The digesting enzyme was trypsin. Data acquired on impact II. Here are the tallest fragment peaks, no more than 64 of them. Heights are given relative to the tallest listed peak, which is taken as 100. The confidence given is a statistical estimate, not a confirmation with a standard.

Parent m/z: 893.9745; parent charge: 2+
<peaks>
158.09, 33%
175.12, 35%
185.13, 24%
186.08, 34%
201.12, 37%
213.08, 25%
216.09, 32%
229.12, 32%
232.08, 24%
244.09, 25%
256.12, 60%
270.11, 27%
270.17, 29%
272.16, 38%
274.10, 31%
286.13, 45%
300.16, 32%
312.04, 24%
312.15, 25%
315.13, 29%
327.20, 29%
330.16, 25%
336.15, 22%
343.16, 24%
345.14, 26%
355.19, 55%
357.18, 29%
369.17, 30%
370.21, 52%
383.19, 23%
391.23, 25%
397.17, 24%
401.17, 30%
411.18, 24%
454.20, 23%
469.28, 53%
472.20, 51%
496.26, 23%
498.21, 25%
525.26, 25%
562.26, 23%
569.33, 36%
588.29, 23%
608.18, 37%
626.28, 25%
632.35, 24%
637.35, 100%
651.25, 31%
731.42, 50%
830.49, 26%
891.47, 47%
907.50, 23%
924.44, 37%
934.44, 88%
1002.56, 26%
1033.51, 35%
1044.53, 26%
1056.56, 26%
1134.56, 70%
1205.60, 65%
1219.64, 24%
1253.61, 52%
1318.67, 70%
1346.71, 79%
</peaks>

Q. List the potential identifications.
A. LAGQVLATVGLIC[Carbamidomethyl]NSDR (0.99)

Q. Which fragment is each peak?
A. y5 651.25 | y8 934.44 | y9 1033.51 | y10 1134.56 | y11 1205.60 | y12 1318.67 | b2 185.13 | b4 370.21 | b5 469.28

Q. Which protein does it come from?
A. Tail fibre protein (gp40, A9J7D0), residues 105 to 121.

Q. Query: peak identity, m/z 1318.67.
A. The ion y12 gives the peak at m/z 1318.67; it corresponds to the last 12 residues (LATVGLICNSDR), charge 1+.

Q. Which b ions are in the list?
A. b2, b4 and b5.